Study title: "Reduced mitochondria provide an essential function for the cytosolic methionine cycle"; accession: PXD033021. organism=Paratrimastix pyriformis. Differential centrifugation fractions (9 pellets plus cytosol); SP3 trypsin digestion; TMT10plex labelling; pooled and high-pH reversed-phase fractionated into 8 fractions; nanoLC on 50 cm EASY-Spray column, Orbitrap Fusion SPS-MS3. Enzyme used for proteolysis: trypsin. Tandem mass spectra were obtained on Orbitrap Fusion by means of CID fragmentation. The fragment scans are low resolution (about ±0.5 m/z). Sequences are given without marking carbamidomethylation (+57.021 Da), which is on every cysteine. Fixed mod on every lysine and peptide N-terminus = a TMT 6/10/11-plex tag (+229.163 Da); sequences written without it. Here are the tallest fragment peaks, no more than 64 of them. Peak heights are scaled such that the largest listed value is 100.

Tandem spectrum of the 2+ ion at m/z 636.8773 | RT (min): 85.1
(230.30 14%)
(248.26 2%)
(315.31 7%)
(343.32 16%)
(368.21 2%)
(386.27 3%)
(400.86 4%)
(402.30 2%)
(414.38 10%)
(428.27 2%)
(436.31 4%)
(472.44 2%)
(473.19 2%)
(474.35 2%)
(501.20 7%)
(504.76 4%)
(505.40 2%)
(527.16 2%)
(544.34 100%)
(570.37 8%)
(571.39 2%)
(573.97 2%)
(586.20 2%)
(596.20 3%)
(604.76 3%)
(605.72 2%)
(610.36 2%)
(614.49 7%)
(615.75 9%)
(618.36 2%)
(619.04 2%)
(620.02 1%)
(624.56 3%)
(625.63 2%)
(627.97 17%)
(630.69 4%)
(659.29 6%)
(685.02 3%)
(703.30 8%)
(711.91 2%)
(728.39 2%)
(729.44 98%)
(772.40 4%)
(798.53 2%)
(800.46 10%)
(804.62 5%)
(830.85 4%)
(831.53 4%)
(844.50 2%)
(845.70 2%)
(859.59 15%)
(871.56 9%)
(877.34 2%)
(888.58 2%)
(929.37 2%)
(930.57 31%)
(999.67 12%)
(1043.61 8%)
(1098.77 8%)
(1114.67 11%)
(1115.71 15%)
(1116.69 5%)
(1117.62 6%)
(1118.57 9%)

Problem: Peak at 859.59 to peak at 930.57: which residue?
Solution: Observed difference: 70.98. Matching residue: alanine (A). Residue mass: 71.04.

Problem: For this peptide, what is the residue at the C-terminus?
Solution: Arginine, symbol R.

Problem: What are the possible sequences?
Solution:
* LASLDAAQVR (prob. 99%)

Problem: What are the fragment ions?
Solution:
a1: 315.31
b1: 343.32
a2: 386.27
y3: 402.30
b2: 414.38
y5: 544.34
b4: 614.49
prec-H2O++: 627.97
y6: 659.29
b5: 729.44
y7: 772.40
b6: 800.46
y8: 859.59
b7: 871.56
y9: 930.57
b8: 999.67
b9: 1098.77

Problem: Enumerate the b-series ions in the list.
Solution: b1, b2, b4, b5, b6, b7, b8 and b9.

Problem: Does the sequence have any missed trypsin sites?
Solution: The peptide contains none.